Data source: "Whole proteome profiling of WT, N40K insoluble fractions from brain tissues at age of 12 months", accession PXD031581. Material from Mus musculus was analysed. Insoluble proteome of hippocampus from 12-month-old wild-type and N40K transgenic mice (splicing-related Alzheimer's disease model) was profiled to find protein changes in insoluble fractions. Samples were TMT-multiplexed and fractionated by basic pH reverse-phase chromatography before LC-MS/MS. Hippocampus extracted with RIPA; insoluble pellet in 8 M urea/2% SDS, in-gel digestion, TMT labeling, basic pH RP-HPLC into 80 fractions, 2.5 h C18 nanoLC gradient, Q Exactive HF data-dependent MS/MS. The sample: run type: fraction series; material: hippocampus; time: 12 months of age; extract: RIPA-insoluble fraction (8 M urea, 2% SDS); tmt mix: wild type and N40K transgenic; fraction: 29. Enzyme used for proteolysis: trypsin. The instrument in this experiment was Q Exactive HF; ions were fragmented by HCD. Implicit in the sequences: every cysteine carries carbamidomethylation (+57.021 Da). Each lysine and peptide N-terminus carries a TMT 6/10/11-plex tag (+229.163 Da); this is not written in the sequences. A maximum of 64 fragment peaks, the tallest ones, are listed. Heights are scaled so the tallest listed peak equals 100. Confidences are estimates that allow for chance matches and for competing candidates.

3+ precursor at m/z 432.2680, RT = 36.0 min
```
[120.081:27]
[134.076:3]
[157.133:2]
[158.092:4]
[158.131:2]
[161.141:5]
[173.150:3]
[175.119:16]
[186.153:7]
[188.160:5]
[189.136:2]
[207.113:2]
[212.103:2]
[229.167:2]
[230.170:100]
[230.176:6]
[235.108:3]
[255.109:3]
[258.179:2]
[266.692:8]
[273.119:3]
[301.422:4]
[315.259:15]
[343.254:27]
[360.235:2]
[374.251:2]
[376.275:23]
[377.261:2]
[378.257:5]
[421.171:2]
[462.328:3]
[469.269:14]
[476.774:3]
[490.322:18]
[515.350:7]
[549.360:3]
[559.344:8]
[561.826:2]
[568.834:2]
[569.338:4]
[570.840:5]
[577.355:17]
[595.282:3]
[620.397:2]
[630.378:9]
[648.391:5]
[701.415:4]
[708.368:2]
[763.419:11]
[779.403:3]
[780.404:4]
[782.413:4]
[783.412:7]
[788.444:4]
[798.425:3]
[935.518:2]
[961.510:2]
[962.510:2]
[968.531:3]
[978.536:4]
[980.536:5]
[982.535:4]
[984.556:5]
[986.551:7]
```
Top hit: LFSADRK
ID confidence: 99%
Modified residues: only the fixed ones | Elemental formula: C53[13C]8H101N13[15N]2O15 | Theoretical neutral mass: 1293.7811 Da | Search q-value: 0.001 | Protein: 1-phosphatidylinositol 4,5-bisphosphate phosphodiesterase beta-1 (Plcb1, Q9Z1B3) | Position in protein: 177-183 | Order not fixed by the main ion series: none
Assignments: 120.081 (imm(F)), 207.113 (int. FS-CO), 230.170 (whole tag), 235.108 (int. FS), 258.179 (y_2-NH3++), 266.692 (y_2++), 315.259 (a_1), 343.254 (b_1), 376.275 (y_1), 421.171 (int. FSAD), 462.328 (a_2), 476.774 (y_6++), 490.322 (b_2), 515.350 (y_2-NH3), 549.360 (a_3), 559.344 (b_3-H2O), 577.355 (b_3), 620.397 (a_4), 630.378 (b_4-H2O), 648.391 (b_4), 701.415 (y_4-NH3), 763.419 (b_5), 788.444 (y_5-NH3), 935.518 (y_6-NH3)